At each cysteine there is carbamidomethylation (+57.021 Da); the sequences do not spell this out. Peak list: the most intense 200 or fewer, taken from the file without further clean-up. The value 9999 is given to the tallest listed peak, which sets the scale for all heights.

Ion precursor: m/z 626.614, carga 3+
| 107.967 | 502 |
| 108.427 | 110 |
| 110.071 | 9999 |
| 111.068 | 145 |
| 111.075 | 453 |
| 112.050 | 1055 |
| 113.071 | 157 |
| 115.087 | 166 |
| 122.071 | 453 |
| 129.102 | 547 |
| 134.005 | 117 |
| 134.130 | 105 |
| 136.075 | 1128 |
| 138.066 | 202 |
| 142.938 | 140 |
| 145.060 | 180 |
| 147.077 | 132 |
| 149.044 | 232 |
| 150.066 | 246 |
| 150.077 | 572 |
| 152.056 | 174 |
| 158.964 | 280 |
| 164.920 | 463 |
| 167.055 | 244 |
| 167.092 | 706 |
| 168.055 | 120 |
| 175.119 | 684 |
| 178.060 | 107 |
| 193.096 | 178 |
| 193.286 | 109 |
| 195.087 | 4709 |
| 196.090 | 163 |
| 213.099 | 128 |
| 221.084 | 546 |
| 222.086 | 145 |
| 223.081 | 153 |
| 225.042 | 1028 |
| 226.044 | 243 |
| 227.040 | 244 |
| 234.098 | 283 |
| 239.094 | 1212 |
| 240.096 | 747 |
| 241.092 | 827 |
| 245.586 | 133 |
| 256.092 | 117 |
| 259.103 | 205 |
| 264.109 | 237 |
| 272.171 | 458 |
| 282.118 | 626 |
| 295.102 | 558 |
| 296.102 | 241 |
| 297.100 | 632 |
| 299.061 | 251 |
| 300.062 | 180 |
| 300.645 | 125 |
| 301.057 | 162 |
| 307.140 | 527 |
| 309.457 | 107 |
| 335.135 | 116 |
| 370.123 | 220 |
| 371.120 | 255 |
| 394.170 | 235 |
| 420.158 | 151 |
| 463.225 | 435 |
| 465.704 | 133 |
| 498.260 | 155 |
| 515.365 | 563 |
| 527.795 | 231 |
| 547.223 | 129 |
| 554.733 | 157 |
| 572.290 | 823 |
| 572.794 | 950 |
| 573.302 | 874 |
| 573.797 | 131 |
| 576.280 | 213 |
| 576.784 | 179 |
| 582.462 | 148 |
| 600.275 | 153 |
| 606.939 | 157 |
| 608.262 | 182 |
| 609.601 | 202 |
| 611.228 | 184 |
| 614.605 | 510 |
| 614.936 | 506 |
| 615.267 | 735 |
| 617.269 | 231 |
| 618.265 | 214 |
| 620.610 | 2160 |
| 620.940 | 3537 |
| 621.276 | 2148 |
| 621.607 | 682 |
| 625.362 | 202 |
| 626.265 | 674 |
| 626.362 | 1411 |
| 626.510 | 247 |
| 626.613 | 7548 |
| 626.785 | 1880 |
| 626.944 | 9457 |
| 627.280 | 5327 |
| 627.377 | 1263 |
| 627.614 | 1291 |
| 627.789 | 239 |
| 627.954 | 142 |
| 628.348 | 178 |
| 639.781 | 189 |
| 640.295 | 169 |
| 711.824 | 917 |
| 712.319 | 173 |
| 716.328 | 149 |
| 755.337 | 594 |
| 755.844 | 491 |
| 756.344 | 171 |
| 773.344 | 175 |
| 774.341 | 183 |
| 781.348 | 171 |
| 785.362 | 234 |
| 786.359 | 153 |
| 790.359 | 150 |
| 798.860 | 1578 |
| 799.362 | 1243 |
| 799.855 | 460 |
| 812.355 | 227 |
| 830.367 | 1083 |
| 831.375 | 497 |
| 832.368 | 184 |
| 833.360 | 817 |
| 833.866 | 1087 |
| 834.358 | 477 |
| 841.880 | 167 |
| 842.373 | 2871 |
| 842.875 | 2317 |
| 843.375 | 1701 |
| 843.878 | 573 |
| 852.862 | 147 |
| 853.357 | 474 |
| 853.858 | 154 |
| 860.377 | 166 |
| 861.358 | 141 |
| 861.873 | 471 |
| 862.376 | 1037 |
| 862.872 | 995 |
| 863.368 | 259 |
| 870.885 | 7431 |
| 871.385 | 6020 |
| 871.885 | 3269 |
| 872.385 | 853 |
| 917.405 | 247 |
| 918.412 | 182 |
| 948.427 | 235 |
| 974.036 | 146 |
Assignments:
y1 +R 175.119
y5 463.225
y6²⁺ +H 300.645
y8 +GQ 785.362
y9 +Y 948.427
y14²⁺ 711.824
y15²⁺ +S 755.337
y16²⁺ +S 798.860
y17²⁺ +S 842.373
y18²⁺ +G 870.885
b2 +HG 195.087
b3 +S 282.118
b10²⁺ 465.704
b13²⁺ +YGQ 639.781
y17-H2O²⁺ 833.360
y17-NH3²⁺ 833.866
y18-H2O²⁺ 861.873
y18-NH3²⁺ 862.376
b3-H2O 264.109
b8-H2O²⁺ 335.135
a2 167.092
p-H2O³⁺ 620.610
p-NH3³⁺ 620.940
p³⁺ 626.613
internal GS 145.060
imm H 110.071
imm Y 136.075
imm H iso1 111.075
b2 iso1 196.090
p-NH3³⁺ iso1 621.276
p-NH3³⁺ iso2 621.607
p³⁺ iso1 626.944
p³⁺ iso2 627.280
p³⁺ iso3 627.614
y14²⁺ iso1 712.319
y15²⁺ iso1 755.844
y15²⁺ iso2 756.344
y8 iso1 786.359
y16²⁺ iso1 799.362
y17²⁺ iso1 842.875
y17²⁺ iso2 843.375
y17²⁺ iso3 843.878
y18-NH3²⁺ iso1 862.872
y18-NH3²⁺ iso2 863.368
y18²⁺ iso1 871.385
y18²⁺ iso2 871.885
y18²⁺ iso3 872.385
Putative peptide: HGSSSGSSSRYGQHGSGSR [0.99]
Mods: none | Calculated mass: 1876.8161 Da | Explained intensity: 71% | Cleavages seen: 10 of 18 | Observed mass: 1876.820 Da | Order taken from the database: G6-R10, G12-Q13, G15-S18

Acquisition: The sample analysed here came from Homo sapiens. Conditions of this sample: run type: fraction series; strain: MHCC97H; material: cells; health: hepatocellular carcinoma; method: Q Exactive, data-dependent LC-MS/MS. For these spectra the fragmentation method was HCD.